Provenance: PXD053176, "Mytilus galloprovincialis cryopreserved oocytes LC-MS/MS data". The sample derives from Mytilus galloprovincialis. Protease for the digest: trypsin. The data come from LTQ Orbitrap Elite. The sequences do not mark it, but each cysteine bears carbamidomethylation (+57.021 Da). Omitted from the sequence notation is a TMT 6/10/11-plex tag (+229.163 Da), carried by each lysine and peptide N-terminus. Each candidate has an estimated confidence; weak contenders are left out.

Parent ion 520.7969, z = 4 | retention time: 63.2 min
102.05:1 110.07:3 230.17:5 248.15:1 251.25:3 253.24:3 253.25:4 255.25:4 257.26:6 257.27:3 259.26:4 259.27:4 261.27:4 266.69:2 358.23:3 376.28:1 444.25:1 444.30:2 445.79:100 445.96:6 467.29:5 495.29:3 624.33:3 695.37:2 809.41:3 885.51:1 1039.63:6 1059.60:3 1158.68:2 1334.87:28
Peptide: QHEANIVLQNGDKR (very likely)
Modified residues: only the fixed ones
Molecular formula: C83[13C]8H152N26[15N]2O27
Calculated monoisotopic mass: 2079.1591 Da
Error: -0.3 ppm
Matched intensity: 17%
Backbone bonds with an ion: 8 of 13
Residues the ladder does not order: L8-D12, K13-R14
Fragment ions:
* 467.29 = a2
* 230.17 = whole tag
* 1059.60 = y7
* 624.33 = b3
* 358.23 = b1
* 809.41 = b5
* 495.29 = b2
* 110.07 = H immonium
* 1158.68 = y8
* 695.37 = b4
* 266.69 = y2^2+
* 248.15 = b2^2+
* 102.05 = E immonium